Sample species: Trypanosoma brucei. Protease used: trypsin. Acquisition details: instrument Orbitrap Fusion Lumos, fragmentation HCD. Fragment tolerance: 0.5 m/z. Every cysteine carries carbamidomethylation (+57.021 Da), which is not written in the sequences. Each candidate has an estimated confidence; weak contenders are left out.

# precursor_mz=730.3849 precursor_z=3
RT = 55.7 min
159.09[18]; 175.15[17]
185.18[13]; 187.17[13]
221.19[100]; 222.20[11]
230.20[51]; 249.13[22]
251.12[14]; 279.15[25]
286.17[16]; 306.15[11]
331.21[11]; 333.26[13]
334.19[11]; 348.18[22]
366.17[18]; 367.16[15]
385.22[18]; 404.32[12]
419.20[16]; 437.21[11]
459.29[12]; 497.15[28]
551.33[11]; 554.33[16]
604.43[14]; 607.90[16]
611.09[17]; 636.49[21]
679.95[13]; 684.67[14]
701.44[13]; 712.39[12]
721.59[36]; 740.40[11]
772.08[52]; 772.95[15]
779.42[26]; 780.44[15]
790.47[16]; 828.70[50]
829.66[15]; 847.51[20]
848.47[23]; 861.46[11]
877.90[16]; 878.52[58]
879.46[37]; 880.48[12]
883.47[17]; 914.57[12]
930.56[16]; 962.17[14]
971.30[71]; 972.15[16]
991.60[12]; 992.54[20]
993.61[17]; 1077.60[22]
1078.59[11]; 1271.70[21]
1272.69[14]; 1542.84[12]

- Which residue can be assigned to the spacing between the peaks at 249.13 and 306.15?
  Measured gap 57.02 versus residue mass 57.02: a match to glycine (G).

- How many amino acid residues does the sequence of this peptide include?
  Number of residues: 20.

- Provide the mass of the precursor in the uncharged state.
  Mass (neutral) 2188.133 Da, computed as (m/z − 1.00728) × 3.

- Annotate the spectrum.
  m/z 175.15: y(1) +R
m/z 459.29: y(4) +GVK
m/z 230.20: y(4)^2
m/z 701.44: y(6) +LE
m/z 930.56: y(8) +ND
m/z 1077.60: y(9) +F
m/z 607.90: y(10)^2 +H
m/z 1271.70: y(11) +G
m/z 636.49: y(11)^2
m/z 721.59: y(13)^2 +GL
m/z 1542.84: y(14) +T
m/z 772.08: y(14)^2
m/z 828.70: y(15)^2 +I
m/z 877.90: y(16)^2 +V
m/z 971.30: y(18)^2 +GE
m/z 249.13: b(2) +TF
m/z 306.15: b(3) +G
m/z 286.17: y(2)-NH3
m/z 385.22: y(3)-NH3
m/z 962.17: y(18)-H2O^2
m/z 221.19: a(2)
m/z 1078.59: y(9) iso1
m/z 1272.69: y(11) iso1

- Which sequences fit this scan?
  TFGEVITGLGHFNDLEGVKR - almost certain

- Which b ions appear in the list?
  b2 and b3.

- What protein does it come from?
  Pentacotripeptide-repeat region of PRORP domain-containing protein (Tb09.211.3720, Q38DD7), residues 619 to 638.